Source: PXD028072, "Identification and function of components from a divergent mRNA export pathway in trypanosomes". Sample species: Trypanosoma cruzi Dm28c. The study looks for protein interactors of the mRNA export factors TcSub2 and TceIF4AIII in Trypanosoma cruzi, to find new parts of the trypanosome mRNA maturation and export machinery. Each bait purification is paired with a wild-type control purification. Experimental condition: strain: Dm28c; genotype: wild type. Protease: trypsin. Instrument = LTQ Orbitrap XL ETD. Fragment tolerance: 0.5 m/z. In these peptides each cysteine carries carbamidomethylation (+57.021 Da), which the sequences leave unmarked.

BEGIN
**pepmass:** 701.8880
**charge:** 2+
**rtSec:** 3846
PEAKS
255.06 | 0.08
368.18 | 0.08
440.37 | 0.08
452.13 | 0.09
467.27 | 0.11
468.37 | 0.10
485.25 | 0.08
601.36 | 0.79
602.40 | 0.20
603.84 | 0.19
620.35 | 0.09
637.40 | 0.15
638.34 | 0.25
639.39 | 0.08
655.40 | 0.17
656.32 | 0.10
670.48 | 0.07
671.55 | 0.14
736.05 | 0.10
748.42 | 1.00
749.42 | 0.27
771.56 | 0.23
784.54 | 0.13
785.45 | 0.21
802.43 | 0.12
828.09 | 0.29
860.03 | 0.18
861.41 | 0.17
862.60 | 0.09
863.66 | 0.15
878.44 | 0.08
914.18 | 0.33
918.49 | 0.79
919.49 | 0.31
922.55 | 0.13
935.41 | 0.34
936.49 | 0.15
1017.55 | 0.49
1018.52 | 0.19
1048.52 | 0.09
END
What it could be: {"ANSIVGLFPELSR": "high"}
PTMs: none; Chemical formula: C63H103N17O19; Theoretical neutral mass: 1401.7616 Da; Precursor error: -0.1 ppm; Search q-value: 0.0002; Species: Trypanosoma cruzi
Marked peaks: y5+ at 601.36, y6+ at 748.42, y7+ at 861.41, y8+ at 918.49, y9+ at 1017.55, b5+ at 485.25, b7+ at 655.40, b8+ at 802.43, b3-H2O+ at 255.06, b4-H2O+ at 368.18, b5-H2O+ at 467.27, b7-H2O+ at 637.40, b7-NH3+ at 638.34, b8-NH3+ at 785.45, y5+ M+1 at 602.40, b7-NH3+ M+1 at 639.39, y6+ M+1 at 749.42, y7+ M+1 at 862.60, y8+ M+1 at 919.49, y9+ M+1 at 1018.52